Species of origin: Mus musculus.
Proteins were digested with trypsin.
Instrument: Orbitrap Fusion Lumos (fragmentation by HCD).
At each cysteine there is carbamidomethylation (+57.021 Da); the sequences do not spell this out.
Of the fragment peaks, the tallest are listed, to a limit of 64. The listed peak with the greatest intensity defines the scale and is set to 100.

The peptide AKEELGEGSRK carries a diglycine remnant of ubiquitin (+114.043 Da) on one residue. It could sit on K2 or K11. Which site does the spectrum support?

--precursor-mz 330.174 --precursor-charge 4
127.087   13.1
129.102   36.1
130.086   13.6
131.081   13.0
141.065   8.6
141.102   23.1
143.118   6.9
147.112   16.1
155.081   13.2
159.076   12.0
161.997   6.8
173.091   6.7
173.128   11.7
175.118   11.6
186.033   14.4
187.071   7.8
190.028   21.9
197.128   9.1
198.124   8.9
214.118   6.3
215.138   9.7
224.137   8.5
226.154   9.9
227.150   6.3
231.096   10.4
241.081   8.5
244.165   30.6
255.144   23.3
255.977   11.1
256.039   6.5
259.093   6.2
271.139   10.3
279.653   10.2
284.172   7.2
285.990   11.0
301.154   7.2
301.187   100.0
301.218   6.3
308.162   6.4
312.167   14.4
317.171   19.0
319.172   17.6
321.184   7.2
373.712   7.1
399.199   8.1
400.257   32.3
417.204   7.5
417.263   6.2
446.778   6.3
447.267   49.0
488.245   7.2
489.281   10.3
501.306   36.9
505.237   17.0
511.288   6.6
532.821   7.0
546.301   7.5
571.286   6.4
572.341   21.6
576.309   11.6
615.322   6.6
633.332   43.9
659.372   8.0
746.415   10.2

y6^2 at 317.171, y4 at 447.267 and y6 at 633.332 will fit K2 but will not fit K11. The modification resides on K2; written in full, AK[+114.0429]EELGEGSRK.

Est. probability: 99%
Peak labels:
mz,ion
129.102,y1-H2O
130.086,y1-NH3
147.112,y1
224.137,y4^2
279.653,y5-H2O^2
308.162,y6-H2O^2
317.171,y6^2
373.712,y7^2
447.267,y4
576.309,y5
615.322,y6-H2O
633.332,y6
746.415,y7